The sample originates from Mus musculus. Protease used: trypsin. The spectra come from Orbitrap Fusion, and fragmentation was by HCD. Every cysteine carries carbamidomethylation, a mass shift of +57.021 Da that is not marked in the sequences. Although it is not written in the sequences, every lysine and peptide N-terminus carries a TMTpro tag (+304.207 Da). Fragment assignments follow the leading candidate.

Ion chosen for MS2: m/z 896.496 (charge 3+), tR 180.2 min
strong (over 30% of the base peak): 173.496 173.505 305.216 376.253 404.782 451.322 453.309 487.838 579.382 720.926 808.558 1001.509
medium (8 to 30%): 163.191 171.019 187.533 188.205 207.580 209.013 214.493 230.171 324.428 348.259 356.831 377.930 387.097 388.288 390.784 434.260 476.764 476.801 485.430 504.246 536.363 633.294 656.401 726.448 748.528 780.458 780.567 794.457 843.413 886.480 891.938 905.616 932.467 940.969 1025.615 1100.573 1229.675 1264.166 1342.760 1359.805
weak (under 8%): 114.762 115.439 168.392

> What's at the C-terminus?
K, lysine.

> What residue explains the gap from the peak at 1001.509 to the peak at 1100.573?
A gap of 99.064 fits valine (V), residue mass 99.068.

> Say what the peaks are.
451.32: y1 | 579.38: y2 | 726.45: y3 | 886.48: y4 | 1001.51: y5 | 1100.57: y6 | 843.41: y11^2+ | 891.94: y12^2+ | 376.25: b1 | 808.56: b2 | 404.78: b2^2+ | 905.62: b3 | 453.31: b3^2+ | 656.40: b7^2+ | 720.93: b8^2+ | 794.46: b9^2+ | 348.26: a1 | 780.57: a2 | 504.25: internal PPPPD | 633.29: internal PPPPDE | 305.22: whole tag

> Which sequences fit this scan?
{"AKPPPPDEFVDCFQK": 0.99}

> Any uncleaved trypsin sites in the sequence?
The peptide contains none.

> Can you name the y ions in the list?
y1, y2, y3, y4, y5, y6, y11 and y12.

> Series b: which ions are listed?
b1, b2, b3, b7, b8 and b9.